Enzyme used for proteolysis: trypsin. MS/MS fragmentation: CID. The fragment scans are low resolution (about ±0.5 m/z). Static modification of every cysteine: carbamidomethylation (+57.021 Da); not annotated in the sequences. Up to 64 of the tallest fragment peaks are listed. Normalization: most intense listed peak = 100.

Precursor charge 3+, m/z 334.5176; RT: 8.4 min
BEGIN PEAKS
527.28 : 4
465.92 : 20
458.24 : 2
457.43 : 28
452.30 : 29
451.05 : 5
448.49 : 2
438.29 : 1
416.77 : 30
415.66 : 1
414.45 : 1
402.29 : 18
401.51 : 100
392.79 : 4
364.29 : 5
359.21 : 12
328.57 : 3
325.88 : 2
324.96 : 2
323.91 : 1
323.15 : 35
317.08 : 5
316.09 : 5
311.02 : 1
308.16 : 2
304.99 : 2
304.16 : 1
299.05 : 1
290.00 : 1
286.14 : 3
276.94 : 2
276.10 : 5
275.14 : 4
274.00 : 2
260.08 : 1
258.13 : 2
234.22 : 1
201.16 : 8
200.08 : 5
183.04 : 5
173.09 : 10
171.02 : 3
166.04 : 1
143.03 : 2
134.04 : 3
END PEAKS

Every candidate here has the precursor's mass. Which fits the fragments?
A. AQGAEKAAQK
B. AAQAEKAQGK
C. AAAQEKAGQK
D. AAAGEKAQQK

Option A. Totals of matched b and y ions: 8 for A, 2 for B, 4 for C and 4 for D.

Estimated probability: 0.99
Fragment assignments: 275.14 y2; 401.51 y8++; 465.92 y9++; 200.08 b2; 183.04 b2-NH3